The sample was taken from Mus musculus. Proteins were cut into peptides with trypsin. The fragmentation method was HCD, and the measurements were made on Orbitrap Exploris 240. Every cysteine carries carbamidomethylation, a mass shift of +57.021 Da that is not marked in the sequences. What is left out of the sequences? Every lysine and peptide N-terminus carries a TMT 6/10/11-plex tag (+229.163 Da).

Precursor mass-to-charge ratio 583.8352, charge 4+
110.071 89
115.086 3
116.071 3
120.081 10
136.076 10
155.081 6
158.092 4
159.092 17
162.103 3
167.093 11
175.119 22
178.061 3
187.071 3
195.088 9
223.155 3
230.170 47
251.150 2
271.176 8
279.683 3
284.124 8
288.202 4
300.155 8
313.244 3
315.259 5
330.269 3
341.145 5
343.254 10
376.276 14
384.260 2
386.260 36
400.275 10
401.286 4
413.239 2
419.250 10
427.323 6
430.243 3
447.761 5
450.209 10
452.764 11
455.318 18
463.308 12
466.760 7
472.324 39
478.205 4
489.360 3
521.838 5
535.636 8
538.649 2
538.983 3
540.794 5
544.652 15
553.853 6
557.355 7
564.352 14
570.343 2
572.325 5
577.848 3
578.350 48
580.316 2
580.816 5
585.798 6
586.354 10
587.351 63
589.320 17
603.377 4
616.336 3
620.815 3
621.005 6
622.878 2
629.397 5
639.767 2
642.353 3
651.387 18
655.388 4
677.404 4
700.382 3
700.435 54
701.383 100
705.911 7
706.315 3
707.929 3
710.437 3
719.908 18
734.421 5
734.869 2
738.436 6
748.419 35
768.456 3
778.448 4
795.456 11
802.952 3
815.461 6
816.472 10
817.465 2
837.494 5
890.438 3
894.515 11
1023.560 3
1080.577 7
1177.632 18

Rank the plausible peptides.
LGWDPKPGEGHLDALLR, probability 0.99

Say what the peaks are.
701.383,b4
110.071,imm. H
587.351,y5
700.435,y6
578.350,b6^2
230.170,tag ion
472.324,y4
748.419,b10^2
175.119,y1
719.908,b9^2
1177.632,y11
455.318,int PK
159.092,imm. W
589.320,y11^2
544.652,y13^3
795.456,int PKPGEG
167.093,int GH-CO
894.515,y8
816.472,y13^2
586.354,b3
400.275,b2
419.250,y7^2
343.254,b1
195.088,int GH
300.155,int LDA
271.176,y2-NH3
284.124,int PGE
1080.577,y10
738.436,int PKPGE
155.081,int PG
427.323,int PK-CO
621.005,b13^3
837.494,y7
315.259,a1
540.794,y10^2
341.145,int PGEG
447.761,y8^2
478.205,int PGEGH
158.092,y1-NH3
401.286,y3
288.202,y2
655.388,b8^2
187.071,int GE
223.155,int HL-CO
1023.560,y9
251.150,int HL
580.316,y11-H2O^2
570.343,int DPK
384.260,y3-NH3
413.239,int LDAL

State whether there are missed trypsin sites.
Missed cleavages: none.

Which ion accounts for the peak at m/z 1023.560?
m/z 1023.560 is labelled y9, which refers to the last 9 residues (EGHLDALLR), charge 1+.